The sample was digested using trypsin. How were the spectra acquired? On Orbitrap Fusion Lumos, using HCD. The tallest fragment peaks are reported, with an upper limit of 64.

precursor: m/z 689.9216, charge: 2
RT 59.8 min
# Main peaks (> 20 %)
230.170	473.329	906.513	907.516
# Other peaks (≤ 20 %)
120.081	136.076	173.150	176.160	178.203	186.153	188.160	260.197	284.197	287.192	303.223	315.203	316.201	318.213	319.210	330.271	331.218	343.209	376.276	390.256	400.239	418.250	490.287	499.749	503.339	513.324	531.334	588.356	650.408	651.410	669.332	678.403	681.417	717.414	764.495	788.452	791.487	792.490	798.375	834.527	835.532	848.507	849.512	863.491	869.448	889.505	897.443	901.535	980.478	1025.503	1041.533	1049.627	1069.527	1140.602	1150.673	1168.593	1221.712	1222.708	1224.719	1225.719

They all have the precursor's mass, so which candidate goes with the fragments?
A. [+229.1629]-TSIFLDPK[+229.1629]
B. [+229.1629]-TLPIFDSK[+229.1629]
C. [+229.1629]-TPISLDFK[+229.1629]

A fits best. Count the b and y ions that match: 10 for A, 2 for B and 2 for C.

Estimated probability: 99%
Identified fragments:
* 120.081 = F immonium
* 230.170 = whole tag
* 303.223 = a1
* 331.218 = b1
* 376.276 = y1
* 390.256 = a2
* 400.239 = b2-H2O
* 418.250 = b2
* 473.329 = y2
* 503.339 = a3
* 513.324 = b3-H2O
* 531.334 = b3
* 588.356 = y3
* 650.408 = a4
* 678.403 = b4
* 791.487 = b5
* 848.507 = y5
* 906.513 = b6